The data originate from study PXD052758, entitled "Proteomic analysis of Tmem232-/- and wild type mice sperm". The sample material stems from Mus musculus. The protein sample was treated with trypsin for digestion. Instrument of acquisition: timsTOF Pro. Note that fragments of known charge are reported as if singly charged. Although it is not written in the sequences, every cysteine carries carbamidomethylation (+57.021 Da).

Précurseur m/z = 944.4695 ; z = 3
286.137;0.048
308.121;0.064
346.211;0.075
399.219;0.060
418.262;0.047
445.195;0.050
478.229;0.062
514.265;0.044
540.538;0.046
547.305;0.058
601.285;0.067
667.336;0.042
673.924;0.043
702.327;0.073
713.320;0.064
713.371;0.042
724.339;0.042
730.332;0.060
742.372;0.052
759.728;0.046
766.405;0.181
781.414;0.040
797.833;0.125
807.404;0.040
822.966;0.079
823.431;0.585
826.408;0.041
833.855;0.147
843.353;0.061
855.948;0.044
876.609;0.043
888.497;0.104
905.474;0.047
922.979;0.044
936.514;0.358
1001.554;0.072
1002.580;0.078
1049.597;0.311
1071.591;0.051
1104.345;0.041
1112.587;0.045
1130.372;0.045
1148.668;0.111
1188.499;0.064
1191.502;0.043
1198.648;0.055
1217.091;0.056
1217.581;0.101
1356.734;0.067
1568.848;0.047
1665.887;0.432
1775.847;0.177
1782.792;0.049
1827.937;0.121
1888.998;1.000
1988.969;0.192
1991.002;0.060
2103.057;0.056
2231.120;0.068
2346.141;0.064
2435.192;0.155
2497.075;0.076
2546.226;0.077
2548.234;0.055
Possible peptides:
1. DGILSDEIYCPPETAVLLGSYAVQAK + a sodium ion in place of a proton (+21.982 Da) (site open) (0.90)
Taxon: Mus musculus
Explained peaks: y8 = 823.431, y16 = 1665.887, y9 = 936.514, y10 = 1049.597, y18 = 1988.969, y7 = 766.405, y11 = 1148.668, y23 = 2546.226, y3 = 346.211, a7 = 702.327, y20 = 2231.120, b6 = 601.285, y21 = 2346.141, b4 = 399.219, b7 = 730.332, y22++ = 1217.091, internal-LSDE = 445.195, b16 = 1782.792, b3 = 286.137, y15 = 1568.848